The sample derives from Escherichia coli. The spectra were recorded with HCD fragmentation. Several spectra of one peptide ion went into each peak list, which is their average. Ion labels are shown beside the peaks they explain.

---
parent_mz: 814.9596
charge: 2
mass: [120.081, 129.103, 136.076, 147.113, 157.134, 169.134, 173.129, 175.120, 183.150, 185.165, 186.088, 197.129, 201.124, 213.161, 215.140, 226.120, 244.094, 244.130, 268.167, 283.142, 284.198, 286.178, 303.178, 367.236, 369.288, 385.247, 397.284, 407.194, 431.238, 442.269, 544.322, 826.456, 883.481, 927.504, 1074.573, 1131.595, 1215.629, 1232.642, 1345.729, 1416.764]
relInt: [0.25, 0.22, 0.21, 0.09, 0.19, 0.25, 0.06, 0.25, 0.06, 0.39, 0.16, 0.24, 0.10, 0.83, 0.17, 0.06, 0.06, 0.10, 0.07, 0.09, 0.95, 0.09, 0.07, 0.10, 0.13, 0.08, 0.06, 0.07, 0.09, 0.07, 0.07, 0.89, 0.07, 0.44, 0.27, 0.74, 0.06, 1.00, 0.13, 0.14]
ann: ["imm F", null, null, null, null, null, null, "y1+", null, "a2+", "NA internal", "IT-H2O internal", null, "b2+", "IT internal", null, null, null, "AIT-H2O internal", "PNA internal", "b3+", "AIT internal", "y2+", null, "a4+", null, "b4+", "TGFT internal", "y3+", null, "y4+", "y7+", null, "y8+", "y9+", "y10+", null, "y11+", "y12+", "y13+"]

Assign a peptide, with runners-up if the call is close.
- VLAITGFTPNALQQR (prob. 0.99)